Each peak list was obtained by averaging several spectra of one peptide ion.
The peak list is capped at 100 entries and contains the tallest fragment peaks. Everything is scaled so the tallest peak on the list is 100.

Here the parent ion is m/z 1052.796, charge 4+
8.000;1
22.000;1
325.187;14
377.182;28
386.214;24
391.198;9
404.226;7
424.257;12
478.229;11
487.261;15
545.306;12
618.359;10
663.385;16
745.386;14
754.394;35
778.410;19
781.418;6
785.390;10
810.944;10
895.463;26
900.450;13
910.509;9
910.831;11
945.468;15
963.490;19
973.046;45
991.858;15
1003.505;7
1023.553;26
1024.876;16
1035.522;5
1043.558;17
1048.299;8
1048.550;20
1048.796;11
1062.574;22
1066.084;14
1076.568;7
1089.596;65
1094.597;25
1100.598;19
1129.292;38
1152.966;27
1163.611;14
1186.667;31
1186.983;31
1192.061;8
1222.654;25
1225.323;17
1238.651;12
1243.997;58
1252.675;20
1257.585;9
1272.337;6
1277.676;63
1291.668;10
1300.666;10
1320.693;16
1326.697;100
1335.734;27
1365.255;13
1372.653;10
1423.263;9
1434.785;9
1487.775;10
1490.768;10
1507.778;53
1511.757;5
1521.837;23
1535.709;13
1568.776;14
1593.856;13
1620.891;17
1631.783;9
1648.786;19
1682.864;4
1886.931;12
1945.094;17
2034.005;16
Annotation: 404.226 (y3), 618.359 (y5), 781.418 (y6), 895.463 (y7), 1023.553 (y8), 1094.597 (y9), 1222.654 (y10), 1335.734 (y11), 1434.785 (y12), 1521.837 (y13), 1620.891 (y14), 810.944 (y14++), 1945.094 (y17), 973.046 (y17++), 1066.084 (y18++), 910.831 (y24+++), 1423.263 (y25++), 1487.775 (y26++), 1593.856 (y28++), 1100.598 (y29+++), 1186.983 (y32+++), 1225.323 (y33+++), 377.182 (b3), 478.229 (b4), 1535.709 (b15), 386.214 (y3-H2O), 1076.568 (y9-H2O), 1048.299 (precursor-H2O++++), 1048.550 (precursor-NH3++++), 325.187 (int(PQV)), 424.257 (int(PQVV)), 1048.796 (precursor-NH3++++ 13C)
Shortlist:
* TQFTGDTASLLVEN[Deamidated]GRGN[Deamidated]TLWPQVVSVLQAKNYTITQR - very strong
PTMs: deamidation on N14 and deamidation on N18
Formula: C185H295N51O61
Theoretical neutral mass: 4207.1550 Da
Source protein: Outer membrane protein assembly factor BamC (bamC, P0A903)
Order not fixed by the main ion series: T1-F3, T7-S9, L11-V12, R16-L20, P22-V24, T34-I35, T36-R38

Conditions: The sample under study is from Escherichia coli. Fragmentation | HCD.